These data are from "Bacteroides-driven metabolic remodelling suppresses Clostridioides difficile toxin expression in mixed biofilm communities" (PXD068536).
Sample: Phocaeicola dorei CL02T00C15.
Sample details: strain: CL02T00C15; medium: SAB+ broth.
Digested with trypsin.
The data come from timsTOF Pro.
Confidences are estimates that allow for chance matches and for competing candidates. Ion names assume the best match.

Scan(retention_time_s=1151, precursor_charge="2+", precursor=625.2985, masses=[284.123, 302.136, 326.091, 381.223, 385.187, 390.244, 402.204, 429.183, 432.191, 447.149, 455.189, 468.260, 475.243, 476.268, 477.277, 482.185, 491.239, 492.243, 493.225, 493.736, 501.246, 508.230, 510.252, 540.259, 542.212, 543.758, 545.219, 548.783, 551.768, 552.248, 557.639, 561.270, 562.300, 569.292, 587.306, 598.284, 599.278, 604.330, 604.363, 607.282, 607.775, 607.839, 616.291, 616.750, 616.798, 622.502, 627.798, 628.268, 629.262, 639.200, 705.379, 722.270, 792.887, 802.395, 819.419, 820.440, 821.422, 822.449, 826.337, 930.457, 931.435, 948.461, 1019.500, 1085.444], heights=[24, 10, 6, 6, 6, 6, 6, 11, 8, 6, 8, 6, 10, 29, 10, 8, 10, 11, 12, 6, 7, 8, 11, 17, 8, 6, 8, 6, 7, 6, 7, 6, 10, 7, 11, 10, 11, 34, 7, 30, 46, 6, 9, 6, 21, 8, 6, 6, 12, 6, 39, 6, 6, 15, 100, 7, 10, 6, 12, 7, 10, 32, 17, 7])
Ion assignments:
819.419,y7
705.379,y6
604.330,y5
948.461,y8
476.268,y4
284.123,b3-H2O
1019.500,y9
802.395,y7-NH3
587.306,y5-NH3
510.252,y9²⁺
302.136,b3
931.435,y8-NH3
616.291,p-H2O²⁺
545.219,b5
501.246,y9-H2O²⁺
551.768,y10-H2O²⁺
930.457,y8-H2O
Possible identities:
1) ETAENTQSEIK | 0.99
Mods: none
Monoisotopic mass: 1248.5834 Da
Share of listed intensity explained: 45%
Order not shown by the fragments: E1-T2, S8-K11